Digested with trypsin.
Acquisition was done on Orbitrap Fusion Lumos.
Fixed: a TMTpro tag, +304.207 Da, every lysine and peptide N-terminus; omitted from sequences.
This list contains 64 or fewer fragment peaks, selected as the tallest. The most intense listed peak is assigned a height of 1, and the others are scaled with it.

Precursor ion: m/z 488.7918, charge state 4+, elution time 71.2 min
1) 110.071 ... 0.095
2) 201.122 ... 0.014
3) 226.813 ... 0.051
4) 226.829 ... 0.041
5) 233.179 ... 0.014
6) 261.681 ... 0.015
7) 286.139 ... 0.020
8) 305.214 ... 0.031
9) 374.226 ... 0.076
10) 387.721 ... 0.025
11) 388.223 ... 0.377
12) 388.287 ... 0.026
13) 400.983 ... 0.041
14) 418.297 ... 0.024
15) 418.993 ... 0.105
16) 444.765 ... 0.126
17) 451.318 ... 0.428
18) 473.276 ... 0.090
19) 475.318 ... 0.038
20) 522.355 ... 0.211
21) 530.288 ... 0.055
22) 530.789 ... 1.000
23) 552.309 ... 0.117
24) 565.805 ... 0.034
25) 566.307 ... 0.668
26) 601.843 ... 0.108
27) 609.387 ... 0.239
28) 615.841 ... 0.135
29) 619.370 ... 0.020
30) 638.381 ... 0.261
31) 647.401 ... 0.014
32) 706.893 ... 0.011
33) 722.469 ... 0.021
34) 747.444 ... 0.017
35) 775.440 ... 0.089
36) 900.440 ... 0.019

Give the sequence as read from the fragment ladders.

Taking the precursor at m/z 488.7918 with its charge of 4+, we get a neutral mass of 1951.138 Da.

Reading the y ions from the C-terminus, with water plus a proton (19.018) as the start:
y1 451.318: +432.300 = K(+304.21)
y2 522.355: +71.037 = A
y3 609.387: +87.032 = S
y4 722.469: +113.082 = L/I
Mass difference, last y ion to MH+: 1229.68 = a stretch that the mass alone does not identify

b series, N-terminal residue first, counted from a proton (1.007):
b1 418.297: +417.290 = L/I with the terminal +304.21
b2 475.318: +57.021 = G
b3 638.381: +163.063 = Y
b4 775.440: +137.059 = H

The complement of y 722.469 lies 455.24 from b 775.440: a stretch that the mass alone does not identify

Reading, N- to C-terminus: LGYH{455.24}LSAK (unresolved stretches are given as masses). Each L may be isoleucine.

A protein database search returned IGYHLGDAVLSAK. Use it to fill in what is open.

455.24 Da is LGDAV, whose residues add up to 455.238.
Peptide mass: 1951.139 Da (calculated).

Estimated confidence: 0.99
Identified fragments: 451.32 y1, 522.36 y2, 261.68 y2++, 609.39 y3, 722.47 y4, 418.30 b1, 475.32 b2, 638.38 b3, 775.44 b4, 388.22 b4++, 444.77 b5++, 473.28 b6++, 530.79 b7++, 566.31 b8++, 615.84 b9++, 706.89 b11-H2O++, 747.44 a4, 201.12 internal-LS, 286.14 internal-LGD, 110.07 Imm-H, 305.21 cleaved tag